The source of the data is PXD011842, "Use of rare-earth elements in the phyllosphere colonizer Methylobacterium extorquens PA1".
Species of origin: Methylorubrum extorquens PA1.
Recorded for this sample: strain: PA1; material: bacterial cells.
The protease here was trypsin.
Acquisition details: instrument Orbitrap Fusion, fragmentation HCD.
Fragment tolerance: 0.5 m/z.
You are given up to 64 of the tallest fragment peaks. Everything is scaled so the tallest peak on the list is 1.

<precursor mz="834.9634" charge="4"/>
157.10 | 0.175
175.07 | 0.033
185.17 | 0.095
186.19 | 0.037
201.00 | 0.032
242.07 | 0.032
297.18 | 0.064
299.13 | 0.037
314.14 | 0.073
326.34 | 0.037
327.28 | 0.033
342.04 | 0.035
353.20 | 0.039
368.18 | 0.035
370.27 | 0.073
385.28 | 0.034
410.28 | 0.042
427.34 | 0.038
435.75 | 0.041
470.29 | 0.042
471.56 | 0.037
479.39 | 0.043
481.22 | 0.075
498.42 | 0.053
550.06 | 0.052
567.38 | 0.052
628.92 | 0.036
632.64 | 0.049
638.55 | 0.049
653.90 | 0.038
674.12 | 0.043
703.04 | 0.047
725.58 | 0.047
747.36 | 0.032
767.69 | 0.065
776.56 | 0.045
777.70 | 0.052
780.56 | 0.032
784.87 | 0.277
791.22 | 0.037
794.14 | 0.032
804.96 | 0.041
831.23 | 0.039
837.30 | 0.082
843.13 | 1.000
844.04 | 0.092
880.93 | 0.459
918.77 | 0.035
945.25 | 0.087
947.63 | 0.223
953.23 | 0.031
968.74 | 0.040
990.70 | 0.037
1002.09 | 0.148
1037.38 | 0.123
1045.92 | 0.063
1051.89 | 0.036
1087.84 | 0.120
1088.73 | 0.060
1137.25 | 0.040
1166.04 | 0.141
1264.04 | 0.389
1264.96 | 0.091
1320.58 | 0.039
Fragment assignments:
m/z 784.87: y7
m/z 945.25: y18++
m/z 1037.38: y20++ +AI
m/z 1087.84: y21++ +T
m/z 1137.25: y22++ +V
m/z 1166.04: y23++ +G
m/z 1264.04: y25++ +PV
m/z 843.13: y25+++
m/z 1320.58: y26++ +L
m/z 947.63: y28+++ +SL
m/z 185.17: b2 +AL
m/z 370.27: b4 +QG
m/z 427.34: b5 +G
m/z 498.42: b6 +A
m/z 410.28: b5-NH3
m/z 567.38: b7-H2O
m/z 990.70: b11-NH3
m/z 880.93: y17++ or y26+++
First choice: ALQGGASLLPVGVTAIEGSFAKGDTVLIRGPEGR
Chance of being right: 0.90
Modifications: none; Formula: C147H246N42O46; Explained intensity: 58%; Backbone bonds with an ion: 12 of 33; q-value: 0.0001; From protein: Glutamate 5-kinase (proB, A0AAX3WBN0); Location: 296-329; Neutral mass: 3335.824 Da